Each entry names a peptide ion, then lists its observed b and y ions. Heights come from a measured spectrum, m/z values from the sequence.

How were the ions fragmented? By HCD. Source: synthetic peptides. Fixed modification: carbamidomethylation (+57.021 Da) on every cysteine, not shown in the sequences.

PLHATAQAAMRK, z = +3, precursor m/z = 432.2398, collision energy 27
947.509,100 (y9)
876.472,150 (y8)
790.421,70 (b8)
775.424,70 (y7)
719.383,180 (b7)
704.387,190 (y6)
599.330,370 (y11^2+)
591.325,300 (b6)
576.329,950 (y5)
574.803,40 (b11^2+)
542.788,1000 (y10^2+)
520.288,160 (b5)
505.292,590 (y4)
474.258,210 (y9^2+)
438.740,90 (y8^2+)
434.254,320 (y3)
419.240,100 (b4)
395.714,90 (b8^2+)
388.216,90 (y7^2+)
360.195,300 (b7^2+)
352.697,80 (y6^2+)
348.203,170 (b3)
303.214,40 (y2)
296.166,80 (b6^2+)
288.668,160 (y5^2+)
260.648,130 (b5^2+)
253.149,140 (y4^2+)
211.144,140 (b2)
147.113,90 (y1)

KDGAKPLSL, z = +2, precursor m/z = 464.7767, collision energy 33
800.451,769 (y8)
797.452,154 (b8)
710.420,269 (b7)
685.424,423 (y7)
597.336,38 (b6)
557.366,192 (y5)
500.283,500 (b5)
429.271,1000 (y4)
399.229,115 (b8^2+)
372.188,231 (b4)
355.713,154 (b7^2+)
332.218,38 (y3)
299.171,308 (b6^2+)
244.129,269 (b2)
219.134,769 (y2)
132.102,346 (y1)

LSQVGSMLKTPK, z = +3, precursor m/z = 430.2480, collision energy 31
960.555,541 (y9)
861.486,1000 (y8)
804.465,165 (y7)
588.326,506 (y11^2+)
586.392,294 (y5)
571.816,24 (b11^2+)
544.810,82 (y10^2+)
480.781,365 (y9^2+)
473.308,177 (y4)
431.247,435 (y8^2+)
402.736,106 (y7^2+)
359.220,71 (y6^2+)
345.213,341 (y3)
329.182,12 (b3)
293.700,24 (y5^2+)
244.166,635 (y2)
201.123,271 (b2)
147.113,153 (y1)

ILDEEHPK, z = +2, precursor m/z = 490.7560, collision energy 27
867.421,370 (y7)
754.337,1000 (y6)
737.346,50 (b6)
639.310,80 (y5)
510.267,40 (y4)
434.214,120 (y7^2+)
381.224,30 (y3)
377.672,20 (y6^2+)
342.202,30 (b3)
244.166,90 (y2)
227.175,220 (b2)

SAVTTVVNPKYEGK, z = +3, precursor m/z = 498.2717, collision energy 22
1033.568,20 (y9)
934.499,40 (y8)
835.431,40 (y7)
721.388,50 (y6)
703.388,30 (y13^2+)
667.869,650 (y12^2+)
618.335,1000 (y11^2+)
567.811,370 (y10^2+)
517.287,80 (y9^2+)
467.753,60 (y8^2+)
418.219,20 (y7^2+)
359.193,40 (b4)
258.145,110 (b3)
204.134,40 (y2)
159.076,200 (b2)